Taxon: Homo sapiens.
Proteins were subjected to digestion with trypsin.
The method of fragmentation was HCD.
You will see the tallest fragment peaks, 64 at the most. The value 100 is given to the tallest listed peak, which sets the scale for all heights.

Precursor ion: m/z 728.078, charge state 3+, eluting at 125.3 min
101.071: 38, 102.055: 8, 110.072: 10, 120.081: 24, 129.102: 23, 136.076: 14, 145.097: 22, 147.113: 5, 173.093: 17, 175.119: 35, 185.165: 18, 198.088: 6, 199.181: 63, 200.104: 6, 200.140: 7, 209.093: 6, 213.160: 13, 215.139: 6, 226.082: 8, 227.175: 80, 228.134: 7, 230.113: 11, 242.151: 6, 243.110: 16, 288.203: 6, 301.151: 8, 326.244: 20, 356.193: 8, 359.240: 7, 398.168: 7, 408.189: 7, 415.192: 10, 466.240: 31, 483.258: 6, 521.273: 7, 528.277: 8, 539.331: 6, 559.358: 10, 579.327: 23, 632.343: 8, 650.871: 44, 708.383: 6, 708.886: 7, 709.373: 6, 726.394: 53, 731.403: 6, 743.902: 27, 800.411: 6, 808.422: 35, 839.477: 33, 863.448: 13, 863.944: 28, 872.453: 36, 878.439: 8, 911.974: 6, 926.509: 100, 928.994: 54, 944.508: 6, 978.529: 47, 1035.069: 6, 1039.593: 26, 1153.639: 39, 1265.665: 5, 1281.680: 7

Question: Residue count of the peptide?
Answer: The peptide is 19 residues long.

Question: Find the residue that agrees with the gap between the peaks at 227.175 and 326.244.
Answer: Measured gap 99.069 versus residue mass 99.068: a match to valine (V).

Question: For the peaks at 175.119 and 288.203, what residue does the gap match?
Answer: The difference is 113.084, which corresponds to leucine or isoleucine (L/I), residue mass 113.084.

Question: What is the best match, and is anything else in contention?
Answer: LLVLQEADSIRQQELSALR, probability 99%

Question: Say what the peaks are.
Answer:
| m/z | ion |
|---|---|
| 926.509 | y8-H2O |
| 227.175 | b2 |
| 199.181 | a2 |
| 928.994 | y16^2+ |
| 978.529 | y17^2+ |
| 650.871 | y11^2+ |
| 101.071 | imm Q |
| 872.453 | y15^2+ |
| 175.119 | y1 |
| 808.422 | y14^2+ |
| 863.944 | y15-NH3^2+ |
| 743.902 | y13^2+ |
| 326.244 | b3 |
| 185.165 | int. LV-CO |
| 863.448 | y15-H2O^2+ |
| 213.160 | int. LV |
| 559.358 | y5 |
| 102.055 | imm E |
| 708.886 | y12^2+ 13C |
| 359.240 | y3 |
| 708.383 | y12^2+ |
| 242.151 | int. LQ |
| 288.203 | y2 |
| 1035.069 | y18^2+ |
| 944.508 | y8 |